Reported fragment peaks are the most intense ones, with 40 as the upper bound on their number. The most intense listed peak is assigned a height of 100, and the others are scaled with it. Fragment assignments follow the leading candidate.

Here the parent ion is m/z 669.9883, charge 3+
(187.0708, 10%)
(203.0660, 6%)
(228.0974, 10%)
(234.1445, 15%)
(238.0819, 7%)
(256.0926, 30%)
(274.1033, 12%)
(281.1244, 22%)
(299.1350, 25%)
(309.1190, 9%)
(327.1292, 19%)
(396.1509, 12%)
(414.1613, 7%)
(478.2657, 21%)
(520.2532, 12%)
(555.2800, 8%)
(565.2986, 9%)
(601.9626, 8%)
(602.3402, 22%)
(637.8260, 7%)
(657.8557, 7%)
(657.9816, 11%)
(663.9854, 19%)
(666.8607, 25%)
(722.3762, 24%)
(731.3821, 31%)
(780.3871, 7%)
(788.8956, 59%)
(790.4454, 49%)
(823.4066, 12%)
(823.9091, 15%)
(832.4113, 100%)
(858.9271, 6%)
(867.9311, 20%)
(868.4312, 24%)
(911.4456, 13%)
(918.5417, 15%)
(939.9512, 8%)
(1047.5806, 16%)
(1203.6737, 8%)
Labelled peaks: b2+ (187.0708); int SD (203.0660); y2+ (234.1445); b3-H2O+ (256.0926); b3+ (274.1033); b4-H2O+ (327.1292); b5-H2O+ (414.1613); y4+ (478.2657); y5+ (565.2986); y11++ (602.3402); y12-H2O++ (657.8557); precursor-H2O+++ (663.9854); y12++ (666.8607); y13-H2O++ (722.3762); y13++ (731.3821); y14-NH3++ (780.3871); y14++ (788.8956); y7+ (790.4454); y15-H2O++ (823.4066); y15-H2O++ 13C (823.9091); y15++ (832.4113); y16-H2O++ (858.9271); y16++ (867.9311); y16++ 13C (868.4312); y17++ (911.4456); y8+ (918.5417); y18++ (939.9512); y9+ (1047.5806); y11+ (1203.6737)
Peptide matches:
1. EGSASDEEGVEKPKSPFSK, 99%
Mods: none; Elemental formula: C85H134N22O34; Error: -0.1 ppm; Matched intensity: 82%; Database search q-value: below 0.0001; Source protein: Meiotic expression up-regulated protein 6 PH domain-containing protein (CTHT_0073550, G0SHV9)

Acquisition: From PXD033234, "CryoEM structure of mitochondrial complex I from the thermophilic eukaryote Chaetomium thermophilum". Species sampled: Thermochaetoides thermophila. Conditions of this sample: material: purified mitochondrial complex I. Proteolysis was carried out with trypsin. Measured on Orbitrap Fusion Lumos (HCD).